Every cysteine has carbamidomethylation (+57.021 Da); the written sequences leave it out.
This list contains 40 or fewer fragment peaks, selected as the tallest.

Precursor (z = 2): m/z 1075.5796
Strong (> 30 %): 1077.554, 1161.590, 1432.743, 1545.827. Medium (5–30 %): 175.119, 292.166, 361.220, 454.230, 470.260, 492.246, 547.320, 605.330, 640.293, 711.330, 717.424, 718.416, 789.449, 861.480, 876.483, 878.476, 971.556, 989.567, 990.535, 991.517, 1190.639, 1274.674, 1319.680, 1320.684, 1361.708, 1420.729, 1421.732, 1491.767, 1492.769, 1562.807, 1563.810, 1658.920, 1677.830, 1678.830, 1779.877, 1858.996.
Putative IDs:
  YKAEIIASIPADQEIGLYR	0.99
Modified residues: none | Chemical formula: C98H156N24O30 | Theoretical neutral mass: 2149.1419 Da | Mass error: +1.3 ppm | Share of listed intensity explained: 54% | Backbone bonds with an ion: 9 of 18 | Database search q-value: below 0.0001 | Species: Cupriavidus necator | Observed mass: 2149.145 Da
Peak assignments: [(175.119, "y_1 +R"), (878.476, "y_7"), (1161.590, "y_10 +PAD"), (1274.674, "y_11 +I"), (1361.708, "y_12 +S"), (1432.743, "y_13 +A"), (1545.827, "y_14 +I"), (1658.920, "y_15 +I"), (1858.996, "y_17 +AE"), (292.166, "b_2 +YK"), (492.246, "b_4 +AE"), (605.330, "b_5 +I"), (718.416, "b_6 +I"), (789.449, "b_7 +A"), (876.483, "b_8 +S"), (989.567, "b_9 +I"), (971.556, "b_9-H2O")]

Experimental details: The sample was sourced from Cupriavidus necator H16. Sample conditions: strain: H16 (DSM 428); genome: GCA_000009285.2; material: whole cells; setting: chemostat steady state; medium: minimal medium, ammonium limitation (fructose carbon source); dilution rate: 0.20 per hour. The proteins were cleaved with trypsin. Run on Q Exactive HF, fragmented with HCD.